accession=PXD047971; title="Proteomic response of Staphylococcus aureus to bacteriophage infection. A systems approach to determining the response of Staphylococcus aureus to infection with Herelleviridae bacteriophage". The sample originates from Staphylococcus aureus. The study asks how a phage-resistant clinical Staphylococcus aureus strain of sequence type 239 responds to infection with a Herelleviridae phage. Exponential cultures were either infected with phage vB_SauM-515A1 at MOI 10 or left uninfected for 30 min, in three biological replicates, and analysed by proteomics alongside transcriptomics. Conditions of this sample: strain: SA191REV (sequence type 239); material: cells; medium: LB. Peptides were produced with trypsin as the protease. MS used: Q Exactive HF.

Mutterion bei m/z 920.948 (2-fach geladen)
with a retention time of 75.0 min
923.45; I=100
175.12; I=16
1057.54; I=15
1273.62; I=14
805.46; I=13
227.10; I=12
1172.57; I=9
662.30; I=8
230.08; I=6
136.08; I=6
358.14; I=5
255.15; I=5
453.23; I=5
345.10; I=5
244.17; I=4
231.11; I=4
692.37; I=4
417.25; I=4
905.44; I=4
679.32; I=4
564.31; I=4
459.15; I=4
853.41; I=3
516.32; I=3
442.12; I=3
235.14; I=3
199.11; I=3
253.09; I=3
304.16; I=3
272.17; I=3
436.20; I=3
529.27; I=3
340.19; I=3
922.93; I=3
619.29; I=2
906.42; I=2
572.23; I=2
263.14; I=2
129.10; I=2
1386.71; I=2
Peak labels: 417.25 [y4+], 853.41 [y8+], 129.10 [y1-H2O+], 231.11 [b2-H2O+], 136.08 [Y immonium]
Sequence: FTEPELATVGYSEAQAK
Conf.: 60%
Alternatives: none close
Observed mass: 1839.881 Da